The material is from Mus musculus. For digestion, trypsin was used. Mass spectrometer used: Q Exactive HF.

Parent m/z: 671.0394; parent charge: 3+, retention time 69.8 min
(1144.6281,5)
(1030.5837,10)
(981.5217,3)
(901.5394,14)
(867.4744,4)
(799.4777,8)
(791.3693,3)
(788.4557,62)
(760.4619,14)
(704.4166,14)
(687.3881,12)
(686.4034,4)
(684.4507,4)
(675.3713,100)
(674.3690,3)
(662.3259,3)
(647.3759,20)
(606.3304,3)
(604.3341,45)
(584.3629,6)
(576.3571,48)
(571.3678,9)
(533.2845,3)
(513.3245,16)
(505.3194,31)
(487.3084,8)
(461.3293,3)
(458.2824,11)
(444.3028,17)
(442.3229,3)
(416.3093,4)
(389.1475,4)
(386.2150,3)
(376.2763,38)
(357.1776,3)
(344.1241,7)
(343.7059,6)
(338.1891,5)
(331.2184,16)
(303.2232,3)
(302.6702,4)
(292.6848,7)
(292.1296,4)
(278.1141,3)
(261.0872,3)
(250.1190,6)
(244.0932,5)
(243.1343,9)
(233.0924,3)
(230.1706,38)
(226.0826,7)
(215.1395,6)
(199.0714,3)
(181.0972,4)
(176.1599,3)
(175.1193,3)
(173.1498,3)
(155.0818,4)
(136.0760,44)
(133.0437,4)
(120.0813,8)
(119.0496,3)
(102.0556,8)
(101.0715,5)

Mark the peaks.
376.28: y1 | 505.32: y2 | 576.36: y3 | 704.42: y4 | 867.47: y5 | 981.52: y6 | 331.22: b1 | 444.30: b2 | 604.33: b3 | 675.37: b4 | 788.46: b5 | 901.54: b6 | 1030.58: b7 | 1144.63: b8 | 487.31: y2-H2O | 686.40: y4-H2O | 687.39: y4-NH3 | 343.71: y4-H2O++ | 303.22: a1 | 416.31: a2 | 647.38: a4 | 760.46: a5 | 215.14: internal LE-CO | 226.08: internal EN-H2O | 243.13: internal LE | 244.09: internal EN | 250.12: internal NY-CO | 278.11: internal NY | 292.13: internal YQ | 357.18: internal LEN | 101.07: imm Q | 102.06: imm E | 133.04: imm C(cam) | 136.08: imm Y | 230.17: tag ion

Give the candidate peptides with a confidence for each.
1. [TMT6plex]-TIC[Carbamidomethyl]AILENYQAEK[TMT6plex], confident